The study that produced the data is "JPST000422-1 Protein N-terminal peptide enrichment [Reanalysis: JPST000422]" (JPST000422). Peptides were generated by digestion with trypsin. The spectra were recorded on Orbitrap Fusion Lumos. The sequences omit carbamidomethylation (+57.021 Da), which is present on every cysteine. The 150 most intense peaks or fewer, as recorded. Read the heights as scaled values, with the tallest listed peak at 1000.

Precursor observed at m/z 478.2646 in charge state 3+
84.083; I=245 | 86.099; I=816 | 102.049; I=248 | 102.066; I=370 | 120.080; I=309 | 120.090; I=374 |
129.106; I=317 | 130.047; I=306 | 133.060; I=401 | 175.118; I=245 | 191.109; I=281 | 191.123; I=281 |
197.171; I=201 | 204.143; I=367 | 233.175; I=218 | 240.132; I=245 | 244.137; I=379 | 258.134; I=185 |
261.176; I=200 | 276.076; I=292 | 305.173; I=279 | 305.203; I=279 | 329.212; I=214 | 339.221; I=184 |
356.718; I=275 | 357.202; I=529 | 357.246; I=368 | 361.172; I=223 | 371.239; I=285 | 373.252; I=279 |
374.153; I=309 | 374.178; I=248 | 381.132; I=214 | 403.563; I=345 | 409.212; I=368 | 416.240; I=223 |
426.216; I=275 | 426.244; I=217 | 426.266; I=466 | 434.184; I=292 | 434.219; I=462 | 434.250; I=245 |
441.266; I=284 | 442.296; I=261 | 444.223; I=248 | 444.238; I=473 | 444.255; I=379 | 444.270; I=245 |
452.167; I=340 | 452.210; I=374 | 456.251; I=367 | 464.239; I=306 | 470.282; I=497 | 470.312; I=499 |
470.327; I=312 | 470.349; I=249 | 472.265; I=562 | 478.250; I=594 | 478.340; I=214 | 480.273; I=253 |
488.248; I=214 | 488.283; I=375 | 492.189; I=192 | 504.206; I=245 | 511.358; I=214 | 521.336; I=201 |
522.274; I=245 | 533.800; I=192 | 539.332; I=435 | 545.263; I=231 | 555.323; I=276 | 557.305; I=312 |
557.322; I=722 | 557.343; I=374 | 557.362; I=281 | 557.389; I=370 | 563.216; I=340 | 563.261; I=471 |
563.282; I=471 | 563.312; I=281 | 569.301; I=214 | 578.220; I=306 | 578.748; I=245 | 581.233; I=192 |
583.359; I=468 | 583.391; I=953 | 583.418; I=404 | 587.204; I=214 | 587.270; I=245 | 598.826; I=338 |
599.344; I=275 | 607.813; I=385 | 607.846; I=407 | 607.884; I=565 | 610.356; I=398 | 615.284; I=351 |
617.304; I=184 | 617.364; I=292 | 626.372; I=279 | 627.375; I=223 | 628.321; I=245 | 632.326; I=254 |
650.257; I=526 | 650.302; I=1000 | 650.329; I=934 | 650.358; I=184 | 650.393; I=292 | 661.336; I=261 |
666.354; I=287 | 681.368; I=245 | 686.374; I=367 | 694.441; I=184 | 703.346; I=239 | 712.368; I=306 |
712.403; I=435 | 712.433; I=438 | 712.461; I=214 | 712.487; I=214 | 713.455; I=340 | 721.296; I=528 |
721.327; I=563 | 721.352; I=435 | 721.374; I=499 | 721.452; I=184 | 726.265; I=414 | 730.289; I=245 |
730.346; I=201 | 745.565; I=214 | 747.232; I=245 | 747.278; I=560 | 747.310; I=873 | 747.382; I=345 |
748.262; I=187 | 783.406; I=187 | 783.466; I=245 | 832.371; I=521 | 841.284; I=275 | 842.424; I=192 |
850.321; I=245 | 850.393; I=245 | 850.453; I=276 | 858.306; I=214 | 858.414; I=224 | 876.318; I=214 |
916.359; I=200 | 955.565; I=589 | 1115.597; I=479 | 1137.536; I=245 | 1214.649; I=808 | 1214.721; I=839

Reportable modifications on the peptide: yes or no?
No modifications to list.

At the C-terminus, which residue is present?
K (lysine).

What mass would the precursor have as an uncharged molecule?
The expression (m/z − 1.00728) × 3 evaluates to 1431.772 Da.

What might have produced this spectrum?
1) KEVLLEASEETGK | secure, 99%

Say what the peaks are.
305.173  y3
434.219  y4
563.261  y5
650.302  y6
721.327  y7
361.172  y7^2+
850.393  y8
258.134  b2
357.202  b3
470.312  b4
583.391  b5
712.433  b6
356.718  b6^2+
783.466  b7
545.263  y5-H2O
703.346  y7-H2O
832.371  y8-H2O
240.132  b2-H2O
329.212  a3
442.296  a4
472.265  precursor-H2O^3+
478.250  precursor^3+
84.083  imm K-NH3
86.099  imm L/I

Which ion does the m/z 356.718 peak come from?
m/z: 356.718 | Ion: b6^2+ | Description: the first 6 residues (KEVLLE), charge 2+

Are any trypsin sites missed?
Yes, 1: after K1.